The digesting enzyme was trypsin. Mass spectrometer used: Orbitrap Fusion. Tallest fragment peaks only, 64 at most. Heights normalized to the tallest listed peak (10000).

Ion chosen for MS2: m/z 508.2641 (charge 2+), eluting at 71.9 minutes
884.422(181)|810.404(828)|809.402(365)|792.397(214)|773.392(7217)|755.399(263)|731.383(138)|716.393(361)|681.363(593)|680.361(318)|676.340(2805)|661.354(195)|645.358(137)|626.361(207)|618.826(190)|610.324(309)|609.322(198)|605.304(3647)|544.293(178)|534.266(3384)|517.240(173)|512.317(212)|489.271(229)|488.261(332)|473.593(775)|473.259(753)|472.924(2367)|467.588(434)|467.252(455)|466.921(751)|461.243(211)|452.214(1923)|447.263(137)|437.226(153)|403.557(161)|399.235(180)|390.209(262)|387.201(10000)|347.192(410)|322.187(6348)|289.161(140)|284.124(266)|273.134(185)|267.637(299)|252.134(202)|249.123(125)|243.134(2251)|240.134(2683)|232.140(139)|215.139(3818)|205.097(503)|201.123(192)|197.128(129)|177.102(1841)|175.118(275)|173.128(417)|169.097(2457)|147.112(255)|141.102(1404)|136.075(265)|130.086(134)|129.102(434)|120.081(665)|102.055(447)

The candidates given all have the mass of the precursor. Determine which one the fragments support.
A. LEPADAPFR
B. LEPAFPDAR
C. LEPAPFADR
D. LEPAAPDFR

Selected: D, LEPAAPDFR.

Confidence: 0.99
Assignments: 175.118 [y1] | 322.187 [y2] | 534.266 [y4] | 267.637 [y4++] | 605.304 [y5] | 676.340 [y6] | 773.392 [y7] | 387.201 [y7++] | 243.134 [b2] | 517.240 [y4-NH3] | 884.422 [y8-H2O] | 215.139 [a2] | 141.102 [int(PA-CO)] | 169.097 [int(PA)] | 240.134 [int(PAA)] | 284.124 [int(APD)] | 452.214 [int(PAAPD)] | 102.055 [imm. E] | 120.081 [imm. F]
Probably mixed in: GFEAYVAEK, 2+, precursor 507.25. Ions: 147.112 [y1] | 205.097 [b2] | 347.192 [y3] | 609.322 [y5] | 680.361 [y6] | 809.402 [y7]